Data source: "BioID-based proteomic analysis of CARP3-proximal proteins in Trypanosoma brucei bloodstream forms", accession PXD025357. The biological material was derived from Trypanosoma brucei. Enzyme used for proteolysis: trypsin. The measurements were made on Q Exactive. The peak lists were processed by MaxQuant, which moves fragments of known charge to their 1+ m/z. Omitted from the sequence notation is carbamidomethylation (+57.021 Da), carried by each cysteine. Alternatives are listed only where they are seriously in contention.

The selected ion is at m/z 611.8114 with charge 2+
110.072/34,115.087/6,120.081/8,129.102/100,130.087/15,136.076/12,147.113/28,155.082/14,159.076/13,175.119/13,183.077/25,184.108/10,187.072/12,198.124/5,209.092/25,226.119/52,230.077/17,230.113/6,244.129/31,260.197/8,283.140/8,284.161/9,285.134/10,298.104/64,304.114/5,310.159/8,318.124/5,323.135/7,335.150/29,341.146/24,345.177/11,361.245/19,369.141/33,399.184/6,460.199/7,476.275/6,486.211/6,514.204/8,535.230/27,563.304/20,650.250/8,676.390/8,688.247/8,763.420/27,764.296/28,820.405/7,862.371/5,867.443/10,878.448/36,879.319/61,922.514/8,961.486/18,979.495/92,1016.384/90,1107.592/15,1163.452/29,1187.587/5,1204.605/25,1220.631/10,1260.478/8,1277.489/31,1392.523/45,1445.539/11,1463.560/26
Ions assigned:
147.113  y1
260.197  y2
361.245  y3
476.275  y4
563.304  y5
676.390  y6
763.420  y7
878.448  y8
979.495  y9
1107.592  y10
244.129  b2
345.177  b3
862.371  b8
129.102  y1-18
130.087  y1-17
961.486  y9-18
226.119  b2-18
304.114  int(TDS)
Leading candidate: DKTDSLSDTLK - 99%
Chemical formula: C50H87N13O22
Monoisotopic mass: 1221.6089 Da
Share of listed intensity explained: 37%
Organism: Trypanosoma brucei